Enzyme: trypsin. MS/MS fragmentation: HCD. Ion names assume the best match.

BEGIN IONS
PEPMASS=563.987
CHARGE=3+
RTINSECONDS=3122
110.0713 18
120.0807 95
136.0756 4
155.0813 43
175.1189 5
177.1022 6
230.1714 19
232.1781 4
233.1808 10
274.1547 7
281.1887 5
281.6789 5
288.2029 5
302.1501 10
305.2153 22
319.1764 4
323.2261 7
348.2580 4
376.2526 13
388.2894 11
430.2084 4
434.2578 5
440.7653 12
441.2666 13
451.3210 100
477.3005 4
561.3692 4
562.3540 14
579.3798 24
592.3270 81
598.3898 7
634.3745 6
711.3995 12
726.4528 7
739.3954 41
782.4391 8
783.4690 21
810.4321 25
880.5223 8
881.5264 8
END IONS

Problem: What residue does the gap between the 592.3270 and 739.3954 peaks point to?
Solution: The gap equals 147.0684 and corresponds to phenylalanine (F), which has a residue mass of 147.0684.

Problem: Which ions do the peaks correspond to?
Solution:
120.0807: Imm-F
155.0813: internal PG
281.6789: y2-NH3^2+
302.1501: internal PGF
305.2153: intact tag
348.2580: a1
376.2526: b1
430.2084: internal PGFQ
440.7653: y5^2+
441.2666: y5^2+ isotope
451.3210: y1
477.3005: b2
561.3692: y2-H2O
562.3540: y2-NH3
579.3798: y2
592.3270: b3
711.3995: a4
726.4528: y3
739.3954: b4
782.4391: a5
783.4690: y4
810.4321: b5
880.5223: y5
881.5264: y5 isotope

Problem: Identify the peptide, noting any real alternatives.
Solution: (+304.21)-ATDFAPGFQK(+304.21), probability 0.99